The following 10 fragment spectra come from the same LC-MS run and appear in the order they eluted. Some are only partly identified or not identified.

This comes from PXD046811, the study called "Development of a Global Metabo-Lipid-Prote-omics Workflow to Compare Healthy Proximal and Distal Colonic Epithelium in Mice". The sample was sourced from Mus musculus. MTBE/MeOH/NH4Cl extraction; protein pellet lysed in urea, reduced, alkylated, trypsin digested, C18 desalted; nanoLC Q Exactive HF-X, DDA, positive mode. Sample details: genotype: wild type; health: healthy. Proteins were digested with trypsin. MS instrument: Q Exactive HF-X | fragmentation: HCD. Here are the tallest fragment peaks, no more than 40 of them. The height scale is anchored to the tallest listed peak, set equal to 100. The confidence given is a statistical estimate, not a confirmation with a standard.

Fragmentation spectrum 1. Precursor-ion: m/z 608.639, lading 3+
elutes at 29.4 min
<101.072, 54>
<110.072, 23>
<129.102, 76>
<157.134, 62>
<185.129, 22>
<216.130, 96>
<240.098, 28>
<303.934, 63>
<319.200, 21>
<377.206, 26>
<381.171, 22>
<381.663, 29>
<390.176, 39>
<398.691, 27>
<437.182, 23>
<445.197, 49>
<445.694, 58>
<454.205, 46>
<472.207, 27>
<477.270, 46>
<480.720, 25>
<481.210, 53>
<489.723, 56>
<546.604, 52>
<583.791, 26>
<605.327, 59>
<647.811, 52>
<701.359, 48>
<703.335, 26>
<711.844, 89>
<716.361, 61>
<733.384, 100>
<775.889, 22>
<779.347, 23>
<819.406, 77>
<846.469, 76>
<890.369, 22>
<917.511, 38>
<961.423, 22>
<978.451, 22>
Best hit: QQHQEQQALQQSATAK (strong, 90%)
Monoisotopic mass: 1822.8922 Da; Matched intensity: 65%; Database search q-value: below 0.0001
Peak identities: 101.072 [a(1)+], 110.072 [Imm-H], 129.102 [y(1)-H2O+], 157.134 [int AL-CO], 185.129 [int AL], 240.098 [b(2)-NH3+], 319.200 [y(3)+], 381.171 [b(6)-H2O++], 381.663 [b(6)-NH3++], 390.176 [b(6)++], 445.197 [b(7)-H2O++], 445.694 [b(7)-NH3++], 454.205 [b(7)++], 477.270 [y(5)+], 480.720 [b(8)-H2O++], 481.210 [b(8)-NH3++], 489.723 [b(8)++], 605.327 [y(6)+], 716.361 [y(7)-NH3+], 733.384 [y(7)+], 775.889 [y(14)-NH3++], 779.347 [b(6)+], 846.469 [y(8)+], 890.369 [b(7)-NH3+], 917.511 [y(9)+], 961.423 [b(8)-NH3+], 978.451 [b(8)+]

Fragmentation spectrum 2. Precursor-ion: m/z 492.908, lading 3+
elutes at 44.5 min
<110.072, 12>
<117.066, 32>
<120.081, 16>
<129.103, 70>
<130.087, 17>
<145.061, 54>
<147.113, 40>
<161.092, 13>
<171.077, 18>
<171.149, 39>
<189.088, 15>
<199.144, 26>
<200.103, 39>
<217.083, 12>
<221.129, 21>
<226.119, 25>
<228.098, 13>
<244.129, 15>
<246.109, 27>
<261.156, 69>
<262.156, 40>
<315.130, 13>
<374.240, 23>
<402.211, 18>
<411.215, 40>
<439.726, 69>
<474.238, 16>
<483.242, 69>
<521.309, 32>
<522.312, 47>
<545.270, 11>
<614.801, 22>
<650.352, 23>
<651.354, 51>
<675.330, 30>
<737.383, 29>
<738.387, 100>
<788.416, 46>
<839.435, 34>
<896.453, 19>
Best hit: TFSEVPDRAPDSR (strong, 90%)
Monoisotopic mass: 1475.7005 Da; Matched intensity: 10%; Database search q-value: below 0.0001
Peak identities: 120.081 [Imm-F], 221.129 [a(2)+], 262.156 [y(2)+], 474.238 [y(4)+], 545.270 [y(5)+], 614.801 [y(11)++]
Probable second peptide in the scan: SGTSEFLNK [z=2] - 145.061 [b(2)+], 147.113 [y(1)+], 246.109 [b(3)+], 261.156 [y(2)+], 374.240 [y(3)+], 521.309 [y(4)+], 650.352 [y(5)+], 737.383 [y(6)+]

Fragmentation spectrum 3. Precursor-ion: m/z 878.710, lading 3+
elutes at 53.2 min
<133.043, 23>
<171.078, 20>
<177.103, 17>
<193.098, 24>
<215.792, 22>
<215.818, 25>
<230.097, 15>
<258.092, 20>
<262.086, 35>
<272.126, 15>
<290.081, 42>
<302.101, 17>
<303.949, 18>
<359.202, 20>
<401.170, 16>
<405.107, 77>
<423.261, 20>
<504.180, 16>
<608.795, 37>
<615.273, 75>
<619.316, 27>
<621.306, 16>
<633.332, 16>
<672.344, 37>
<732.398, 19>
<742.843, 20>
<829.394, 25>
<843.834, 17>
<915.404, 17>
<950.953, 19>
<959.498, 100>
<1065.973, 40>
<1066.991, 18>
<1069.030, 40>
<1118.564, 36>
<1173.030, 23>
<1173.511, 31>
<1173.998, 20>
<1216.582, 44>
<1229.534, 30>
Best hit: C[+57.0215]EDVDDC[+57.0215]KQGPNPC[+57.0215]PQLC[+57.0215]VNTK (strong, 90%)
Monoisotopic mass: 2633.0978 Da; Matched intensity: 44%; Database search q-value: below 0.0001
Peak identities: 133.043 [a(1)+], 230.097 [int PC[+57.0215]-CO], 258.092 [int PC[+57.0215]], 262.086 [a(2)+], 290.081 [b(2)+], 405.107 [b(3)+], 504.180 [b(4)+], 608.795 [y(10)++], 621.306 [y(5)+], 950.953 [y(16)++], 959.498 [y(8)+], 1065.973 [y(18)++], 1173.030 [y(20)++], 1216.582 [y(10)+]

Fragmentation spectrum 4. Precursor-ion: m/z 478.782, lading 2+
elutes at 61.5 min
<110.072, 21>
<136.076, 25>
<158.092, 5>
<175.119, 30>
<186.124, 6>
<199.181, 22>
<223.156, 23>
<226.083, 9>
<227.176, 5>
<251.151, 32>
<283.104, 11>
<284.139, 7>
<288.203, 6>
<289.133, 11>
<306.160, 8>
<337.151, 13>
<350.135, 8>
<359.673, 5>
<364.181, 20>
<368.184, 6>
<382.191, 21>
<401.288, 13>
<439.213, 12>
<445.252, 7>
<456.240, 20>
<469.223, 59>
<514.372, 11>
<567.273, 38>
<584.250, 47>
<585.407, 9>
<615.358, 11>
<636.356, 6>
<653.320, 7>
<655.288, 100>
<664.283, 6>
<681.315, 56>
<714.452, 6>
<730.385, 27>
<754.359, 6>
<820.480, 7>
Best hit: LLDGLAQAR (strong, 90%)
Monoisotopic mass: 955.5451 Da; Matched intensity: 14%; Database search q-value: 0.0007
Peak identities: 158.092 [y(1)-NH3+], 175.119 [y(1)+], 199.181 [a(2)+], 227.176 [b(2)+], 445.252 [y(4)+], 615.358 [y(6)+], 730.385 [y(7)+]
Probable second peptide in the scan: HIMGQNVADYMR [z=3] - 251.151 [b(2)+], 306.160 [y(2)+], 382.191 [b(3)+], 439.213 [b(4)+], 469.223 [y(3)+], 567.273 [b(5)+], 584.250 [y(4)+], 655.288 [y(5)+], 681.315 [b(6)+], 754.359 [y(6)+]

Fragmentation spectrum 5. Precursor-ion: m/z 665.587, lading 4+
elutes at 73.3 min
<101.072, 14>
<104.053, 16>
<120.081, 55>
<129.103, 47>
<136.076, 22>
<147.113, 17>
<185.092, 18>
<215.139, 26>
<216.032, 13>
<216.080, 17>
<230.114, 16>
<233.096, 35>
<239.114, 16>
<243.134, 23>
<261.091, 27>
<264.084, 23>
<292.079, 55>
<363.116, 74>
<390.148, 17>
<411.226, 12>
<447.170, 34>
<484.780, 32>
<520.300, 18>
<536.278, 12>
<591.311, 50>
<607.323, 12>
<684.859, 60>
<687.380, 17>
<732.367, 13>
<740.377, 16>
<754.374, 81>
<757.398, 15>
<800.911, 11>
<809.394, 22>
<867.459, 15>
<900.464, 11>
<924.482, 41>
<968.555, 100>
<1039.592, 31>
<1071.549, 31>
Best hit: LEQTVSMATTTQPMTQHLHITYK (weak, 60%); else none of these (weak, 40%)
Peak identities: 101.072 [Imm-Q], 104.053 [Imm-M], 129.103 [y(1)-H2O+], 136.076 [Imm-Y], 147.113 [y(1)+], 215.139 [a(2)+], 243.134 [b(2)+], 411.226 [y(3)+], 684.859 [y(11)++], 740.377 [y(12)-NH3++], 900.464 [y(15)++]

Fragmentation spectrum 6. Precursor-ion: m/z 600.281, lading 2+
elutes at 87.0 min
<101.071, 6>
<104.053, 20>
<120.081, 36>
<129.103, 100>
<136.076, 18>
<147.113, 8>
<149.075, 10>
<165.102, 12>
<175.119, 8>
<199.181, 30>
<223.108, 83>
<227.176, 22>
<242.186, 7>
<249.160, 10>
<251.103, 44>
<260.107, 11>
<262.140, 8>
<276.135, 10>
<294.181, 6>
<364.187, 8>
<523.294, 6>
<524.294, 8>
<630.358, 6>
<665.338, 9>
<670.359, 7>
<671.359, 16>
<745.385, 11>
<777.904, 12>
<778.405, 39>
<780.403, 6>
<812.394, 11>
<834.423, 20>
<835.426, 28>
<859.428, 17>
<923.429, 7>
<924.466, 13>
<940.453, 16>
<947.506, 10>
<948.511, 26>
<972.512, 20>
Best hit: MQQFDDLFR (very strong, 99%)
Monoisotopic mass: 1198.5441 Da; Matched intensity: 15%; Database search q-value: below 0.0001
Peak identities: 101.071 [Imm-Q], 104.053 [Imm-M], 120.081 [Imm-F], 175.119 [y(1)+], 260.107 [b(2)+], 812.394 [y(6)+], 923.429 [y(7)-NH3+], 940.453 [y(7)+]

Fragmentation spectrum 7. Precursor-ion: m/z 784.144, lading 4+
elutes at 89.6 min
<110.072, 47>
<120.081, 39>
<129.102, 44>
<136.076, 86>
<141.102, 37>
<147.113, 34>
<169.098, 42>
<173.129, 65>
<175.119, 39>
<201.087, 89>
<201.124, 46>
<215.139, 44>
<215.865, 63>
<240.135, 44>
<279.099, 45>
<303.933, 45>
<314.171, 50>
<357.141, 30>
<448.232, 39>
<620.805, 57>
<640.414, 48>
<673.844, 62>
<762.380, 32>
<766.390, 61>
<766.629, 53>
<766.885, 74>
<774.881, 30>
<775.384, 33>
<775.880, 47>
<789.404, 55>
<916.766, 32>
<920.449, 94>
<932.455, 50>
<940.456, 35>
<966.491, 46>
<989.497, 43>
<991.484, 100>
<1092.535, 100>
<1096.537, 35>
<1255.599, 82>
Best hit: APAVGQFWHVTDLHLDPTYHITDDRTK (weak, 60%); else none of these (weak, 40%)
Peak identities: 110.072 [Imm-H], 120.081 [Imm-F], 129.102 [y(1)-H2O+], 136.076 [Imm-Y], 141.102 [a(2)+], 147.113 [y(1)+], 169.098 [b(2)+], 240.135 [b(3)+], 673.844 [y(11)++], 766.390 [y(26)++++], 932.455 [y(23)+++]

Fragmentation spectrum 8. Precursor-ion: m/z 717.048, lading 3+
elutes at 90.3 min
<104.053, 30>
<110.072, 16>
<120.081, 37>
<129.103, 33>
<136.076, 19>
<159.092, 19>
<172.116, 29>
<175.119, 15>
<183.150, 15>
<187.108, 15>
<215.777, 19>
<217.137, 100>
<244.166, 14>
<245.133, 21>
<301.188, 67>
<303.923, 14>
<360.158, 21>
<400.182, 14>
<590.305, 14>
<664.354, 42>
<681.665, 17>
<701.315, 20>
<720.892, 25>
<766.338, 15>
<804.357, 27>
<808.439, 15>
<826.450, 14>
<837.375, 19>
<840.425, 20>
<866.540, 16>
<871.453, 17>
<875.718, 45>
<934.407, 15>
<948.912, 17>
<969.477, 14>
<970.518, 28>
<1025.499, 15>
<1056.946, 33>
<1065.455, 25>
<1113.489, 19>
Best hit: SNEGKELLVPLTSSMYVPGK (weak, 60%); else none of these (weak, 40%)
Peak identities: 104.053 [Imm-M], 129.103 [y(1)-H2O+], 136.076 [Imm-Y], 187.108 [y(2)-NH3+], 301.188 [y(3)+], 590.305 [y(11)++], 808.439 [y(15)-H2O++], 871.453 [b(8)+], 969.477 [y(9)+], 970.518 [b(9)+]

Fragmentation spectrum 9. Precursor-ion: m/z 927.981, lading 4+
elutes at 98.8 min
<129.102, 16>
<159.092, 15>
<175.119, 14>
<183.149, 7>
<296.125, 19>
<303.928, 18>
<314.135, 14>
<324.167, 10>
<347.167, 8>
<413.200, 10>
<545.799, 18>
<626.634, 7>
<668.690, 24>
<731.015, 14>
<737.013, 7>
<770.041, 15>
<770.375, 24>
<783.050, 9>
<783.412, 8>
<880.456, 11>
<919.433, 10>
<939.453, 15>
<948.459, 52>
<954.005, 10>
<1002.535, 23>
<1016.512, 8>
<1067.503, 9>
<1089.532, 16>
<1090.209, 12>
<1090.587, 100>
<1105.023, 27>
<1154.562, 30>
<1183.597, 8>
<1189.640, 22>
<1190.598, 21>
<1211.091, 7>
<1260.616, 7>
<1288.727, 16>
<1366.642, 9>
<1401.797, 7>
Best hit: SVHPSLSADKPQGATSSSSAPSEVIVVPLYLVNTDR (strong, 90%)
Monoisotopic mass: 3707.9006 Da; Matched intensity: 63%; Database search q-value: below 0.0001
Peak identities: 175.119 [y(1)+], 296.125 [int PSE-H2O], 314.135 [int PSE], 324.167 [b(3)+], 413.200 [int PSEV], 545.799 [y(9)++], 737.013 [b(23)+++], 770.041 [b(24)+++], 770.375 [b(24)+++ iso1], 880.456 [y(7)+], 939.453 [b(20)-H2O++], 948.459 [b(20)++], 1090.587 [y(9)+], 1105.023 [b(23)++], 1154.562 [b(24)++], 1189.640 [y(10)+], 1211.091 [b(25)++], 1260.616 [b(26)++], 1288.727 [y(11)+], 1401.797 [y(12)+]

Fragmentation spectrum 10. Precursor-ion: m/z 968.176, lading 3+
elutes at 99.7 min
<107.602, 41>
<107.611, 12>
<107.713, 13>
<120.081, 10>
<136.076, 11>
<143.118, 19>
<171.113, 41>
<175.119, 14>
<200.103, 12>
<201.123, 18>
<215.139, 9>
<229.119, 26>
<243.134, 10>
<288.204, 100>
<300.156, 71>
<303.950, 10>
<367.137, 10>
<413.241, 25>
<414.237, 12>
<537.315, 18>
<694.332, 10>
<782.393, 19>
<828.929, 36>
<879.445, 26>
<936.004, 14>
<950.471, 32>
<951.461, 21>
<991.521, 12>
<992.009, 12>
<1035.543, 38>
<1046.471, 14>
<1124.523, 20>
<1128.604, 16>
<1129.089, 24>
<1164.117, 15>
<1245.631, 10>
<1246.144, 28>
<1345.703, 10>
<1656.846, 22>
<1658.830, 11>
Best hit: AVEIYASVAQLTPVDSEALENEANKIK (strong, 90%)
Monoisotopic mass: 2901.4971 Da; Matched intensity: 52%; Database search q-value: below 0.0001
Peak identities: 136.076 [Imm-Y], 143.118 [a(2)+], 171.113 [b(2)+], 200.103 [int AQ], 201.123 [int VE-CO], 215.139 [int LT], 229.119 [int VE], 243.134 [int EI], 300.156 [b(3)+], 413.241 [b(4)+], 414.237 [int AQLT], 828.929 [y(15)++], 879.445 [y(16)++], 936.004 [y(17)++], 991.521 [y(18)-NH3++], 1035.543 [y(19)++], 1128.604 [y(21)++], 1164.117 [y(22)++], 1245.631 [y(23)++], 1345.703 [y(12)+], 1656.846 [y(15)+]